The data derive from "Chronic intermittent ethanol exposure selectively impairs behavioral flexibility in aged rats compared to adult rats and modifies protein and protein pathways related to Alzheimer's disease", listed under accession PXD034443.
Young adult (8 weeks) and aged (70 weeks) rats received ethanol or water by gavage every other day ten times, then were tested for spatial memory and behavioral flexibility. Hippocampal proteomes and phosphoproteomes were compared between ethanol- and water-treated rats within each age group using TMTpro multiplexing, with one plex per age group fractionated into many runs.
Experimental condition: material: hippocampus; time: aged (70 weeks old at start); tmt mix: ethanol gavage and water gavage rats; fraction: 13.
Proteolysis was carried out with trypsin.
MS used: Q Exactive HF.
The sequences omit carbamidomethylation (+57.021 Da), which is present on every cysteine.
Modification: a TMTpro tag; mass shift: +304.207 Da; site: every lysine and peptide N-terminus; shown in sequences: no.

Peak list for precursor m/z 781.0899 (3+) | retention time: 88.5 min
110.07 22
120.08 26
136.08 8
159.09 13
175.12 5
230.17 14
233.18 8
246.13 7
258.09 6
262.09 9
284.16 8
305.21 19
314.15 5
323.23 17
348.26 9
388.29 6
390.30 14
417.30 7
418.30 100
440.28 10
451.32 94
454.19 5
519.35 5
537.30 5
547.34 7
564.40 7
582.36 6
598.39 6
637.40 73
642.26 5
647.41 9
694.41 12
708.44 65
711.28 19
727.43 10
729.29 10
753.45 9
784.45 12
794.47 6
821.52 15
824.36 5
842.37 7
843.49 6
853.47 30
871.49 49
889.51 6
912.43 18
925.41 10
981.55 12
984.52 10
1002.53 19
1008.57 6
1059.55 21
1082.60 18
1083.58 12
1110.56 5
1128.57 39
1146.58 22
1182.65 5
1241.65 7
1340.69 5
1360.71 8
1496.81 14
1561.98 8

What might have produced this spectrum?
IPPDGSMGSITCIAWK
Conf.: firm
Other candidates: n/a

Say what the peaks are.
Imm-W (159.09) | internal TC (262.09) | tag ion (305.21) | a1 (390.30) | b1 (418.30) | y1 (451.32) | internal PPDGS (454.19) | y2 (637.40) | y3 (708.44) | b4 (727.43) | b5 (784.45) | y4 (821.52) | a6 (843.49) | b6-H2O (853.47) | b6 (871.49) | y5 (981.55) | b7-H2O (984.52) | b7 (1002.53) | b8 (1059.55) | y6 (1082.60) | b9-H2O (1128.57) | b9 (1146.58) | b10-H2O (1241.65) | b11 (1360.71)

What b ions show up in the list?
b1, b4, b5, b6, b7, b8, b9 and b11.

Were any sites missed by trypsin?
Count: 0.

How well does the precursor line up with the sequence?
The deviation from the calculated m/z of 781.0895 is +0.5 ppm.